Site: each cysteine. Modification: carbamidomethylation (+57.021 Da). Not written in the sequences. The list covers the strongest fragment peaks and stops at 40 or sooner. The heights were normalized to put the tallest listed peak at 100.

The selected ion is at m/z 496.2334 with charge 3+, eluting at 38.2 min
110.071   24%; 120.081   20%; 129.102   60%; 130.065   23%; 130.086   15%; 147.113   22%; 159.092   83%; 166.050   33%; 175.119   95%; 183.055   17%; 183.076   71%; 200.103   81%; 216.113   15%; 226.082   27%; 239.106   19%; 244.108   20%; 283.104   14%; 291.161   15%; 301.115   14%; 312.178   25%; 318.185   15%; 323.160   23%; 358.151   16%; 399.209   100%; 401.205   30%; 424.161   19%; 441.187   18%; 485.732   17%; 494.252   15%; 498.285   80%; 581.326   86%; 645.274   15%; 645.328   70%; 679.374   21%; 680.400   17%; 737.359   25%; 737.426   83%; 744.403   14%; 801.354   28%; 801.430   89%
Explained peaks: 175.119 y1+; 312.178 y2+; 399.209 y3+; 323.160 y5++; 401.205 y7++; 200.103 b2+; 291.161 y5-CH4SO++; 485.732 y8-NH3++; 183.076 b2-NH3+; 216.113 int. GW-CO; 244.108 int. GW; 283.104 int. ENG-H2O; 301.115 int. ENG; 358.151 int. NGW; 110.071 immonium H; 159.092 immonium W
Possible identities:
#1 AQENGWGVM[Oxidation]VSHR (99%)
Modifications: oxidation on M9; Elemental formula: C62H95N21O20S; Calculated mass: 1485.6783 Da; Error: +0.1 ppm; Share of listed intensity explained: 44%; Cleavages seen: 6 of 12; Source protein: Gamma-enolase (ENO2, P09104); Order not shown by the fragments: A1-Q2, E3-W6, G7-V8, M9-V10

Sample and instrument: The sample originates from Homo sapiens. Fragmentation = HCD.